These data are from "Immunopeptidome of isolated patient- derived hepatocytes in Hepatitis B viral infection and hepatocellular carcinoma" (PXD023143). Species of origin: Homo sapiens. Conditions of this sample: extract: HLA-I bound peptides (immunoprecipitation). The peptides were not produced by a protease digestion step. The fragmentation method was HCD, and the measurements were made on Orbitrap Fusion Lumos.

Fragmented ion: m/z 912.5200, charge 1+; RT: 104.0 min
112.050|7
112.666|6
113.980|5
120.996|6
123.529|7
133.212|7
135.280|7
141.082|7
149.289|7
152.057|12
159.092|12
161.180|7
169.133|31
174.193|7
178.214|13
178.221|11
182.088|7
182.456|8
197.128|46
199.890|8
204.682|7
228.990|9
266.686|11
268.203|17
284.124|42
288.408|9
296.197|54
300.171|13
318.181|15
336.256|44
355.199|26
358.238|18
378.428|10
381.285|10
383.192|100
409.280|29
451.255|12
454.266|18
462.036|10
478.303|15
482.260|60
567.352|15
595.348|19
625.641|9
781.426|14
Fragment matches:
W immonium 159.092
b3 284.124
internal PVV 296.197
y2-H2O 300.171
y2 318.181
a4 355.199
b4 383.192
internal PVVL 409.280
a5 454.266
b5 482.260
a6 567.352
b6 595.348
b7 781.426
Best candidate: DAPVVLWL
Confidence: firm
Mods: none
Molecular formula: C45H69N9O11
Precursor error: +1.2 ppm
Cleavages seen: 5 of 7
Taxon: Homo sapiens
Measured neutral mass: 911.513 Da
Order not shown by the fragments: D1-P3